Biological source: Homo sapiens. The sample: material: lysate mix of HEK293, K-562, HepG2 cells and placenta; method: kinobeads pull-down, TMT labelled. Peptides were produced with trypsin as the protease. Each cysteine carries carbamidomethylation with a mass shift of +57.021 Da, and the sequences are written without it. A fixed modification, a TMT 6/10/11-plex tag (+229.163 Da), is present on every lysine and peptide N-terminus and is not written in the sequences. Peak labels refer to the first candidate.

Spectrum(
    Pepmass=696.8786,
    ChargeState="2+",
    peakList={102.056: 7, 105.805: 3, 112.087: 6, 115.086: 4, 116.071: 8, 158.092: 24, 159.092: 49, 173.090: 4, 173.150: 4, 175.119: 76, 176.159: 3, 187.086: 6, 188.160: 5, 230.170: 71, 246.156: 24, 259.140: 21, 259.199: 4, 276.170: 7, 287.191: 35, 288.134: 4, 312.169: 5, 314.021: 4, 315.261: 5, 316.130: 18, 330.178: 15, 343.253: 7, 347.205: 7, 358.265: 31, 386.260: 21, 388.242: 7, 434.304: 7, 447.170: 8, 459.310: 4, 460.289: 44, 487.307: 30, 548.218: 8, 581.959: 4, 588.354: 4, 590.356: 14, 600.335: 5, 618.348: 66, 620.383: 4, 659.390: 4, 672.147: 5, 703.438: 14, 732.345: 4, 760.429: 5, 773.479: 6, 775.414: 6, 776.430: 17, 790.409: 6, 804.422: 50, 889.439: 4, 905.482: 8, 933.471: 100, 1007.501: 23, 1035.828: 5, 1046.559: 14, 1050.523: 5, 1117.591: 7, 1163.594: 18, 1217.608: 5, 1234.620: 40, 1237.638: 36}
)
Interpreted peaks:
- imm. E, 102.06
- imm. R-NH3, 112.09
- y1-NH3, 158.09
- imm. W, 159.09
- AT internal, 173.09
- y1, 175.12
- intact tag, 230.17
- y2-NH3, 259.14
- a1, 259.20
- y2, 276.17
- b1, 287.19
- WE-CO internal, 288.13
- WE internal, 316.13
- y3-NH3, 330.18
- y3, 347.21
- a2, 358.27
- b2, 386.26
- MWE internal, 447.17
- a3, 459.31
- y4, 460.29
- b3, 487.31
- TMWE internal, 548.22
- a4, 590.36
- b4-H2O, 600.34
- b4, 618.35
- y6, 775.41
- a5, 776.43
- b5, 804.42
- y7-NH3, 889.44
- a6, 905.48
- b6, 933.47
- y8, 1007.50
- b7, 1046.56
- b8, 1117.59
Match: GVTMWEIATR
Probability: 99%
Mods: only the fixed ones
Chemical formula: C59[13C]4H102N15[15N]O17S
Error: -0.5 ppm
Explained intensity: 76%
Cleavages seen: 9 of 9
Precursor neutral mass: 1391.743 Da
Residues the ladder does not order: none